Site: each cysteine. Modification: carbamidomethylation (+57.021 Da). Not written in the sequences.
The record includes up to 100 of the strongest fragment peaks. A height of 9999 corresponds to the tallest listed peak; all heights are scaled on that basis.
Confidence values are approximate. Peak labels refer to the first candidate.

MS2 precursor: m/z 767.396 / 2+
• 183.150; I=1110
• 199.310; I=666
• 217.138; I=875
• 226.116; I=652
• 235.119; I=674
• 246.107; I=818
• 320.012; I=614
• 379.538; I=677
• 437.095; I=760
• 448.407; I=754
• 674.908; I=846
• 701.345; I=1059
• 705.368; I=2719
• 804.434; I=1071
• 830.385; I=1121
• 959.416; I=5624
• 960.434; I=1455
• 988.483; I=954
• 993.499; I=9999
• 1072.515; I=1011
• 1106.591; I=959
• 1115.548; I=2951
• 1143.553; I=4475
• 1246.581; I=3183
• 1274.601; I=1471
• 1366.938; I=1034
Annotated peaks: 1143.553 [b(10)], 1274.601 [b(11)], 830.385 [b(7)], 701.345 [b(6)], 1072.515 [b(9)]
Peptide: MRQGVEEELAMLK (high)
PTMs: none; Intensity explained: 19%; Bonds covered: 5 of 12; Measured neutral mass: 1532.777 Da

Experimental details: Species of origin: Leishmania mexicana MHOM/GT/2001/U1103. The study asks how loss of the axonemal protein CFAP44 changes the protein composition of the Leishmania mexicana flagellar axoneme. Flagellar skeletons were purified from CFAP44 knockout promastigotes and the parental Cas9 T7 line and compared by label-free quantitative proteomics. The sample: strain: MHOM/GT/2001/U1103 Cas9 T7; material: flagellar skeletons (axonemes) of promastigotes; genotype: parental (Cas9 T7); extract: detergent- and salt-insoluble flagellar skeleton fraction. Proteolysis: trypsin. Measured on Q Exactive (HCD).